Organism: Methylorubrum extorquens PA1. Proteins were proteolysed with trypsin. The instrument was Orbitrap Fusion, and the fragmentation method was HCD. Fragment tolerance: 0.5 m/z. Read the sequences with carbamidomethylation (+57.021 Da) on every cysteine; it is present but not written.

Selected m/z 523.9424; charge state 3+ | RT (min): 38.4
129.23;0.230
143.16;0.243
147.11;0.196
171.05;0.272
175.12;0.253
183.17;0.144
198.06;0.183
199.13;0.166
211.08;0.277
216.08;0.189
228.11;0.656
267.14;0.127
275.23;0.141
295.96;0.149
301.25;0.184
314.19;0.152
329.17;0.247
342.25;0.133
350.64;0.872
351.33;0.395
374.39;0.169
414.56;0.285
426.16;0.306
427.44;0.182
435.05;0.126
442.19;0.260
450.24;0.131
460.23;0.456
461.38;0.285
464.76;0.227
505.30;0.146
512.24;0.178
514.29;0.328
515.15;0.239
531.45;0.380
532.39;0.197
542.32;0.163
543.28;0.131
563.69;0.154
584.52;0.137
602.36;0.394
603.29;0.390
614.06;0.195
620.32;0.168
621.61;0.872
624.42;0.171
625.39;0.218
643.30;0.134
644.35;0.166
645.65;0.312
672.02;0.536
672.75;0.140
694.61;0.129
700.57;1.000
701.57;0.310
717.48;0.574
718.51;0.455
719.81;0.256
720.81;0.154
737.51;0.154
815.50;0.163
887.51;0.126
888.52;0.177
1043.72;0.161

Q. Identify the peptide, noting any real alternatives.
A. LNTPTDLDPNDVKK
Match confidence: 0.99

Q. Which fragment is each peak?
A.
* 147.11 = y1
* 275.23 = y2
* 374.39 = y3
* 603.29 = y5
* 700.57 = y6
* 350.64 = y6²⁺
* 815.50 = y7
* 464.76 = y8²⁺
* 621.61 = y11²⁺
* 672.02 = y12²⁺
* 228.11 = b2
* 329.17 = b3
* 426.16 = b4
* 211.08 = b2-NH3
* 301.25 = a3
* 701.57 = y6+i